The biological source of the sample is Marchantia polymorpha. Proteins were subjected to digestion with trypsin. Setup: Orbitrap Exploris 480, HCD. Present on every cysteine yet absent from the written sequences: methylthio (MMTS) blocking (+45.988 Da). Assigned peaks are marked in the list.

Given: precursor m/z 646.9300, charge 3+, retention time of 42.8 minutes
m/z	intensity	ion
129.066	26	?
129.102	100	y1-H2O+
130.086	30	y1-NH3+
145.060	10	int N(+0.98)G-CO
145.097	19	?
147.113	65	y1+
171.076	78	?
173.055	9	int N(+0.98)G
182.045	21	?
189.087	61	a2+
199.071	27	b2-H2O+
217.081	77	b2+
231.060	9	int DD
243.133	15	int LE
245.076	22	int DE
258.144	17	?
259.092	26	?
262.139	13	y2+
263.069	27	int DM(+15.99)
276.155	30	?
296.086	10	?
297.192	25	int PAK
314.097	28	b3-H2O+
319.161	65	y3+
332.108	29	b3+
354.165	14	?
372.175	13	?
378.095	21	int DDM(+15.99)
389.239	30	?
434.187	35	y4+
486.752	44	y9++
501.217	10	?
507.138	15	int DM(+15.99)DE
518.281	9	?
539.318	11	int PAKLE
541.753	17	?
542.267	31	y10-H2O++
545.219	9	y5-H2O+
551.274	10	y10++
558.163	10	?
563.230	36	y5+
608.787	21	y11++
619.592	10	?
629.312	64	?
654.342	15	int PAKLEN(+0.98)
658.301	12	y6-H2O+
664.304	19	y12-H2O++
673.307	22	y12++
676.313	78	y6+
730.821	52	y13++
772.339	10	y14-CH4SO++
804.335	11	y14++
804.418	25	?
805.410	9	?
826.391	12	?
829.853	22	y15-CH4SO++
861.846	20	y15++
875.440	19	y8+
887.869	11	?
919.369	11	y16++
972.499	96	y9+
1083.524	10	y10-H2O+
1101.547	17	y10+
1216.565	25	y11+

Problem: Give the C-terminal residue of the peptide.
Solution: Lysine [K].

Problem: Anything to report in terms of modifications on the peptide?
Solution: Yes, list oxidation on M4 and deamidation on N14.

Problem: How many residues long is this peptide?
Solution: 17 residues in total.

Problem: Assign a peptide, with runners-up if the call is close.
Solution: TDDM(+15.99)DEDEPAKLEN(+0.98)GDK
Confidence: high, 99%
Not ruled out: -

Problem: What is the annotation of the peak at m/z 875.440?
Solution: For m/z 875.440, the assignment is y8+: the last 8 residues (AKLENGDK), charge 1+.

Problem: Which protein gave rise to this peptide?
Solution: Nucleolar protein 56 (AXG93_2415s1090, A0A176VUP9), residues 480 to 496.

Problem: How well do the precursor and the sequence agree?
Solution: Theoretical m/z = 646.9301, thus error = -0.1 ppm.